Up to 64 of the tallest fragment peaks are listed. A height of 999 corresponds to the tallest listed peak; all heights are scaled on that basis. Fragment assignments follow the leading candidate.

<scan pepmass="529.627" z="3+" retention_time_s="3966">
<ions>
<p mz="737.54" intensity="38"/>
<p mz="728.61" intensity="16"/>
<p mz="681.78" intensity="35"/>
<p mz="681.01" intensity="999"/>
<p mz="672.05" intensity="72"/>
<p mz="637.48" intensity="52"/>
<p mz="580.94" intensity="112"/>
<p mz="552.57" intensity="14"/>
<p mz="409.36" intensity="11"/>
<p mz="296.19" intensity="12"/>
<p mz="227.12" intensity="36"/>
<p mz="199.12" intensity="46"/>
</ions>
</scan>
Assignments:
m/z 199.12: a2
m/z 227.12: b2
m/z 580.94: y11 2+
m/z 637.48: y12 2+
m/z 672.05: y13-H2O 2+
m/z 681.01: y13 2+
m/z 737.54: y14 2+
Shortlist:
  IISIGTNHAGTSFLR | 90%
Modified residues: none; Chemical formula: C70H115N21O21; Share of listed intensity explained: 94%; Backbone bonds with an ion: 4 of 14; Protein match: NADH oxidase (NOxase) (nox, Q601A3); Protein positions: 3-17; Protein's organism: Mesomycoplasma hyopneumoniae; Observed mass: 1585.859 Da

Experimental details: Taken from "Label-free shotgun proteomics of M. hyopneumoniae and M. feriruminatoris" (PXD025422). Species in the dataset: Mesomycoplasma hyopneumoniae 232 and Mycoplasma feriruminatoris. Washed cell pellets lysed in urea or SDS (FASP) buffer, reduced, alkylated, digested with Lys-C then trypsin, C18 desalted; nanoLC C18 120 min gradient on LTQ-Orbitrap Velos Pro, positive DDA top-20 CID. Experimental condition: strain: 232; material: cells; medium: Hayflick medium without glucose with 0.5% sodium pyruvate; time: 48 h growth. Enzyme used for proteolysis: trypsin. Note that the data were acquired on LTQ Orbitrap Velos with CID fragmentation. Fragment masses are of low resolution, good to about 0.5 m/z.